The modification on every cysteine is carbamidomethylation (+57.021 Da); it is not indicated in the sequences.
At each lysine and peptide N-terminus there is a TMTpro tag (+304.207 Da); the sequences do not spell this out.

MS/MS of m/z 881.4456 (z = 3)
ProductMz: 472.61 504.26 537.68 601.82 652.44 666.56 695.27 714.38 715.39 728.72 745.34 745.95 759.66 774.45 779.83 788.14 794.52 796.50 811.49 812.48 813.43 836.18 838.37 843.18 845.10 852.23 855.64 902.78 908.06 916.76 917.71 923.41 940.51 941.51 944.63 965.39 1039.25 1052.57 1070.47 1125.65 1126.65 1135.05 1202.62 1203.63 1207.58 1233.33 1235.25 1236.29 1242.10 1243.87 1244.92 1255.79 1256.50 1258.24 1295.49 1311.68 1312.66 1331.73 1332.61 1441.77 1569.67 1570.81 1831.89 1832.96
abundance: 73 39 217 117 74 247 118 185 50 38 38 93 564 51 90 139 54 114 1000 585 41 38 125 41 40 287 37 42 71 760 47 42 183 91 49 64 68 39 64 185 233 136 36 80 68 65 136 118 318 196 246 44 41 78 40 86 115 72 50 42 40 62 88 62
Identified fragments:
- 504.26: y(4)
- 714.38: y(6)
- 811.49: y(7)
- 940.51: y(8)
- 1125.65: y(10)
- 1311.68: y(12)
- 1569.67: y(14)
- 944.63: b(5)
- 537.68: b(6) 2+
- 1202.62: b(7)
- 601.82: b(7) 2+
- 1331.73: b(8)
- 666.56: b(8) 2+
- 695.27: b(9) 2+
- 759.66: b(10) 2+
- 788.14: b(11) 2+
- 852.23: b(12) 2+
- 1831.89: b(13)
- 916.76: b(13) 2+
- 1135.05: b(17) 2+
- 794.52: y(7)-NH3
- 923.41: y(8)-NH3
- 843.18: b(12)-H2O 2+
- 715.39: y(6) isotope
- 812.48: y(7) isotope
- 941.51: y(8) isotope
- 1332.61: b(8) isotope
- 1832.96: b(13) isotope
Candidates, best first:
  RQELLEEEGEGQEPPLEAER (confidence 99%)
PTMs: only the fixed ones
Formula: C105[13C]7H181N29[15N]2O42
Calculated mass: 2641.3156 Da
Error: -0.2 ppm
Backbone bonds with an ion: 12 of 19
Species: Homo sapiens
Order not shown by the fragments: R1-L5, P15-L16, A18-R20

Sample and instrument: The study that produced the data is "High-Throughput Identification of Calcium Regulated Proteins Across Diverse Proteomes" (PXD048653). The sample originates from Homo sapiens. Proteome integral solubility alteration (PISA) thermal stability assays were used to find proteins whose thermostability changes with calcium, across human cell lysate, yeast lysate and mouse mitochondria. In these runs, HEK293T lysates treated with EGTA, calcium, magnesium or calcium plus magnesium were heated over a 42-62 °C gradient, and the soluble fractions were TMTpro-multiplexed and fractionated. Sample conditions: strain: HEK293T; material: cell lysate, soluble fraction after heating; treatment: thermal gradient 42-62 °C (PISA); fraction: 2. The protease here was trypsin. Acquisition: CID on Orbitrap Eclipse. Low-resolution MS/MS; allow 0.5 m/z on fragment masses.